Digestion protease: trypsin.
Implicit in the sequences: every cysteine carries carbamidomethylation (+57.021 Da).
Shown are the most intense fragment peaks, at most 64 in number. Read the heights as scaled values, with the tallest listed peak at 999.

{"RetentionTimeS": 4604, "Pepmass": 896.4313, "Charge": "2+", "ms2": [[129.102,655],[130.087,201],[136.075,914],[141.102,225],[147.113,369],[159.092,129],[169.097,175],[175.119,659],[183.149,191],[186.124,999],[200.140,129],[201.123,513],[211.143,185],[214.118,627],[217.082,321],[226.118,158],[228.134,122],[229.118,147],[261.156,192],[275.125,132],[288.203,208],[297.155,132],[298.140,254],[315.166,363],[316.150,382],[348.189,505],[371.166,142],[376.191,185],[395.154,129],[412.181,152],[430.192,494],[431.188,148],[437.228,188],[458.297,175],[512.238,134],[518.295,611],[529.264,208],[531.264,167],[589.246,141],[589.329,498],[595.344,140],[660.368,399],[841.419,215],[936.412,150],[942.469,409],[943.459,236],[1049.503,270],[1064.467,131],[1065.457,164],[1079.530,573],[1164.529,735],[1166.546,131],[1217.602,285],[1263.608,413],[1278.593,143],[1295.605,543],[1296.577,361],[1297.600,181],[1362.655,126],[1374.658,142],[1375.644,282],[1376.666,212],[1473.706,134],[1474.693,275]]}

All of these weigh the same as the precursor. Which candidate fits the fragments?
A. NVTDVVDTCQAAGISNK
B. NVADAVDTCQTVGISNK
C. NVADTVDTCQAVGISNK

Answer: A, NVTDVVDTCQAAGISNK. Matched b and y ions: 14 for A, 5 for B and 5 for C.

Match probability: 99%
Peaks accounted for:
y1-H2O	129.102
y1-NH3	130.087
y1	147.113
a2	186.124
internal VT	201.123
b2	214.118
internal TD	217.082
y2	261.156
b3-H2O	297.155
b3-NH3	298.140
b3	315.166
internal VTD	316.150
y3	348.189
b4-H2O	412.181
b4	430.192
b5-NH3	512.238
y5	518.295
b5	529.264
y6	589.329
y7	660.368
y10	1049.503
y11	1164.529
y12	1263.608
y13	1362.655